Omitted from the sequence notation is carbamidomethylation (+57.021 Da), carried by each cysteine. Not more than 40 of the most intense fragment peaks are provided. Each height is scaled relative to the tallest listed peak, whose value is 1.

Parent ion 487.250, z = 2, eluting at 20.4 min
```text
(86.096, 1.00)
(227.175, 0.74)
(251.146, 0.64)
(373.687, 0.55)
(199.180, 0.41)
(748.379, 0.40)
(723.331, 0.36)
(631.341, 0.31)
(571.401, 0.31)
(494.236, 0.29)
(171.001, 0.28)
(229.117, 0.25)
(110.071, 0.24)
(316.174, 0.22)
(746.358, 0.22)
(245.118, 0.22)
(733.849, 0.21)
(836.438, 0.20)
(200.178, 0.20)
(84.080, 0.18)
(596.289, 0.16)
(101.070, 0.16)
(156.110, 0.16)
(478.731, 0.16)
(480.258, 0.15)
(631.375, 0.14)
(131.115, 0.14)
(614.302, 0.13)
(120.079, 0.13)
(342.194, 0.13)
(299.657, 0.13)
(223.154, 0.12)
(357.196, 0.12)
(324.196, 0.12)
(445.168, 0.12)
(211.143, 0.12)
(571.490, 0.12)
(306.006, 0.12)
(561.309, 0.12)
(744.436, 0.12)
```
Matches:
  HLQDAFSR (0.90)
Molecular formula: C42H64N14O13; Share of listed intensity explained: 35%; Protein: Glycine-rich RNA-binding, abscisic acid-inducible protein (L484_022564, W9R877); Location: 22-29; Stretches of unproven order: Q3-D4, A5-R8
Interpreted peaks: 480.258 is y4 | 723.331 is y6 | 836.438 is y7 | 251.146 is b2 | 494.236 is b4 | 223.154 is a2 | 478.731 is prec-NH3^2 | 86.096 is L/I immonium | 101.070 is Q immonium | 110.071 is H immonium | 120.079 is F immonium

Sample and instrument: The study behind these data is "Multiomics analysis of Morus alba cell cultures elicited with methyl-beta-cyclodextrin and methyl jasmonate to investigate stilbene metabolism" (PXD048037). The sample was sourced from Morus alba. The proteins were cleaved with trypsin. Recorded with CID fragmentation (instrument: 6550 iFunnel Q-TOF LC/MS).